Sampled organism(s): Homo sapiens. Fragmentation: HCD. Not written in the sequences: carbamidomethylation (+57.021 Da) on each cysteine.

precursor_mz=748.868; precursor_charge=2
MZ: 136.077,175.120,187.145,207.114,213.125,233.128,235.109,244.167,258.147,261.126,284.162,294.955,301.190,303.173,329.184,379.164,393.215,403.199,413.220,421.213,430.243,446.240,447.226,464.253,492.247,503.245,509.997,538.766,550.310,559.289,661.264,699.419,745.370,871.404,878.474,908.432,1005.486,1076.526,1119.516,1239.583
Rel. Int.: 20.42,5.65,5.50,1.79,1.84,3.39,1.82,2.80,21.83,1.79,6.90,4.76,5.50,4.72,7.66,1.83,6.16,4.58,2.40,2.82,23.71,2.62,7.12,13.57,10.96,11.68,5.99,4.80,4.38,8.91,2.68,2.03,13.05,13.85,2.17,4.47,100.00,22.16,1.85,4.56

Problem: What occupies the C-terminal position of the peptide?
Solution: R (arginine).

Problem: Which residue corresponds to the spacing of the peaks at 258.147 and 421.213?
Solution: A residue mass of 163.063, that of tyrosine (Y), matches the observed gap of 163.066.

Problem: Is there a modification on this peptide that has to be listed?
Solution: Negative.

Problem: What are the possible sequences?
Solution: SGLYAPYWEPSAR (prob. 99%)

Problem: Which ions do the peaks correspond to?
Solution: 175.120 y1; 430.243 y4; 559.289 y5; 745.370 y6; 908.432 y7; 1005.486 y8; 503.245 y8++; 1076.526 y9; 538.766 y9++; 1239.583 y10; 258.147 b3; 421.213 b4; 492.247 b5; 413.220 y4-NH3; 403.199 b4-H2O; 393.215 a4; 464.253 a5; 207.114 int YA-CO; 233.128 int PY-CO; 235.109 int YA; 261.126 int PY; 136.077 Y immonium